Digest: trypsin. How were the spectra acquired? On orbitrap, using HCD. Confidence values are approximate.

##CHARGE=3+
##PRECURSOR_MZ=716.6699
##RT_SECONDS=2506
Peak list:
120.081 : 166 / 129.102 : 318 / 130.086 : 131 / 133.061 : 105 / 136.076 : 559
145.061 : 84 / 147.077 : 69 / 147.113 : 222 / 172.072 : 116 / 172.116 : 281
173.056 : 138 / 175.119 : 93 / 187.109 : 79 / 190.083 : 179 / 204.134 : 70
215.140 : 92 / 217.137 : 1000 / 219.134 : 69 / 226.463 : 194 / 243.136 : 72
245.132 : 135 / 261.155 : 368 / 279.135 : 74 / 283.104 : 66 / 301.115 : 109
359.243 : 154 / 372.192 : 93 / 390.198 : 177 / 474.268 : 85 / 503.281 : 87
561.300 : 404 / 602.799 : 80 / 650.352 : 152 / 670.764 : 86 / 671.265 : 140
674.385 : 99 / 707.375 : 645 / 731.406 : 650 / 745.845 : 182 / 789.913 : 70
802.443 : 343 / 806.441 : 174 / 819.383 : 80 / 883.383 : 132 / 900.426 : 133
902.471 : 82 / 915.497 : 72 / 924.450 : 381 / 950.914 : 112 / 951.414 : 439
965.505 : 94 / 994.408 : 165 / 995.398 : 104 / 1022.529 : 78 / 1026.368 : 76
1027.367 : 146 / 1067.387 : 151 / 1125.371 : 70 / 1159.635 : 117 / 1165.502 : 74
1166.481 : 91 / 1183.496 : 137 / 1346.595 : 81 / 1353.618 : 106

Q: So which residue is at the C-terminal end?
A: Arginine, i.e. R.

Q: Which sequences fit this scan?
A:
* DGQPLFHDESGYAGLSDIAR (very high, 99%)

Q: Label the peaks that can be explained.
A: 120.08 -> imm F | 136.08 -> imm Y | 145.06 -> a2 | 173.06 -> b2 | 175.12 -> y1 | 283.10 -> b3-H2O | 301.12 -> b3 | 359.24 -> y3 | 474.27 -> y4 | 561.30 -> y5 | 674.39 -> y6 | 731.41 -> y7 | 745.85 -> y14++ | 802.44 -> y8 | 819.38 -> y15++ | 924.45 -> y17++ | 965.51 -> y9 | 1022.53 -> y10 | 1165.50 -> b11-H2O | 1166.48 -> b11-NH3 | 1183.50 -> b11 | 1353.62 -> y13